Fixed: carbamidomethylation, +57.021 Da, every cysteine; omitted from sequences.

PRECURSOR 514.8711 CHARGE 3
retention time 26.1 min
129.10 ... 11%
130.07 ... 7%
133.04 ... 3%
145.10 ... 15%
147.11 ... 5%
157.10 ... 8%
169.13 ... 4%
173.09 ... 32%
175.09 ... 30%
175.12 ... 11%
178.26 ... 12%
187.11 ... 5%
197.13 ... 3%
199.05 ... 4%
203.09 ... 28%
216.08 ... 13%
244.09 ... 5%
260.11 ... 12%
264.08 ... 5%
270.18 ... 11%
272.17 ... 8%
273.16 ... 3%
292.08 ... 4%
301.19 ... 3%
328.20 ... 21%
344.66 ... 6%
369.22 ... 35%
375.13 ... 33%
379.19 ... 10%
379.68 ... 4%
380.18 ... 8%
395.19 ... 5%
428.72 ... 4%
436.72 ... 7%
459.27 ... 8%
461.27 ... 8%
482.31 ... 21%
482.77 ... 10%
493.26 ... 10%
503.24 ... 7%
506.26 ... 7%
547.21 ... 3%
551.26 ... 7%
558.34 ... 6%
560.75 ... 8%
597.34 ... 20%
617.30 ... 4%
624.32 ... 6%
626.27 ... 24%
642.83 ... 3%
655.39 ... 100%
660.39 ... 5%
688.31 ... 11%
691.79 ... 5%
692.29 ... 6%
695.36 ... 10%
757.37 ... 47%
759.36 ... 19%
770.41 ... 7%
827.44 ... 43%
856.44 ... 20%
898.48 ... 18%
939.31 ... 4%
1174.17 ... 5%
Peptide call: CMMDTDDEVRDR [0.90]
Molecular formula: C57H95N19O25S3
Error: +0.4 ppm
Matched intensity: 10%
Bonds covered: 7 of 11
Protein: Coatomer subunit gamma-2 (Copg2, Q9QXK3)
Species: Mus musculus
Observed mass: 1541.591 Da
Ions assigned:
129.10 ... 11% unknown
130.07 ... 7% unknown
133.04 ... 3% a1
145.10 ... 15% unknown
147.11 ... 5% unknown
157.10 ... 8% unknown
169.13 ... 4% unknown
173.09 ... 32% unknown
175.09 ... 30% unknown
175.12 ... 11% y1
178.26 ... 12% unknown
187.11 ... 5% unknown
197.13 ... 3% unknown
199.05 ... 4% unknown
203.09 ... 28% unknown
216.08 ... 13% unknown
244.09 ... 5% unknown
260.11 ... 12% unknown
264.08 ... 5% a2
270.18 ... 11% unknown
272.17 ... 8% unknown
273.16 ... 3% y4++
292.08 ... 4% b2
301.19 ... 3% unknown
328.20 ... 21% unknown
344.66 ... 6% unknown
369.22 ... 35% unknown
375.13 ... 33% unknown
379.19 ... 10% unknown
379.68 ... 4% unknown
380.18 ... 8% unknown
395.19 ... 5% y6++
428.72 ... 4% unknown
436.72 ... 7% unknown
459.27 ... 8% unknown
461.27 ... 8% unknown
482.31 ... 21% unknown
482.77 ... 10% unknown
493.26 ... 10% unknown
503.24 ... 7% y8++
506.26 ... 7% unknown
547.21 ... 3% unknown
551.26 ... 7% unknown
558.34 ... 6% unknown
560.75 ... 8% y9++
597.34 ... 20% unknown
617.30 ... 4% unknown
624.32 ... 6% unknown
626.27 ... 24% y10++
642.83 ... 3% unknown
655.39 ... 100% unknown
660.39 ... 5% unknown
688.31 ... 11% unknown
691.79 ... 5% y11++
692.29 ... 6% y11++ M+1
695.36 ... 10% unknown
757.37 ... 47% unknown
759.36 ... 19% unknown
770.41 ... 7% unknown
827.44 ... 43% unknown
856.44 ... 20% unknown
898.48 ... 18% unknown
939.31 ... 4% unknown
1174.17 ... 5% unknown
Likely co-fragmented peptide: MAGDPVANVR (2+, m/z 515.26): 203.09 (b2) | 260.11 (b3) | 375.13 (b4) | 459.27 (y4) | 655.39 (y6) | 770.41 (y7) | 827.44 (y8) | 898.48 (y9)

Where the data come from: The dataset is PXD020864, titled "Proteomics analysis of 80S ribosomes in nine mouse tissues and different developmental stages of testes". The biological material was derived from Mus musculus. Experimental condition: material: testis; time: adult; extract: 80S ribosome (monosome) proteins. Protease: trypsin. The mass spectrometer used was Orbitrap Fusion Lumos, with HCD as the fragmentation method.